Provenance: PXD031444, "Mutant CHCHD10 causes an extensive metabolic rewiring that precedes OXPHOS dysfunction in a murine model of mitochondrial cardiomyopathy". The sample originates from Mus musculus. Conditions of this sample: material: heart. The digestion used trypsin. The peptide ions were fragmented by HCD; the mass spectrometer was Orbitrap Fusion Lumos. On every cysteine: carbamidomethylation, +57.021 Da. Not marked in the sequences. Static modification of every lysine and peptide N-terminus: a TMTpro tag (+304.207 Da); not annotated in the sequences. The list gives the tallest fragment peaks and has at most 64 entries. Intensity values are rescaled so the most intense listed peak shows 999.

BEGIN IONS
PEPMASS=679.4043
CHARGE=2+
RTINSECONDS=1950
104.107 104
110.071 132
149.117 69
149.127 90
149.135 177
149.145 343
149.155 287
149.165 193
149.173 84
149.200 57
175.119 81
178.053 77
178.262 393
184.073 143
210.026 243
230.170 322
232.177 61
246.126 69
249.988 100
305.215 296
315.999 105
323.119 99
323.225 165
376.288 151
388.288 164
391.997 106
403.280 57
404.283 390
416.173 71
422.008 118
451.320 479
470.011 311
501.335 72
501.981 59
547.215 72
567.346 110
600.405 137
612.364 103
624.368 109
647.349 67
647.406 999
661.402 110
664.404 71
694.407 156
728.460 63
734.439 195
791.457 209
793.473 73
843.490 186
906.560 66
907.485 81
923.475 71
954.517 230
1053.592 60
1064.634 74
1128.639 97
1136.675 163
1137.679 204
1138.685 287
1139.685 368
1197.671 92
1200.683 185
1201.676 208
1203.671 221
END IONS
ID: VYGPGEK, probability 0.90
Modified residues: only the fixed ones; Formula: C50[13C]14H102N10[15N]4O17; Theoretical neutral mass: 1356.7898 Da; Precursor mass error: +3.1 ppm; Matched intensity: 21%; Cleavages seen: 4 of 6; Residues the ladder does not order: P4-E6
Marked peaks: tag ion = 305.215; a1+ = 376.288; b1+ = 404.283; y1+ = 451.320; b2+ = 567.346; b3+ = 624.368; y4+ = 734.439; y5+ = 791.457; b6+ = 907.485; y6+ = 954.517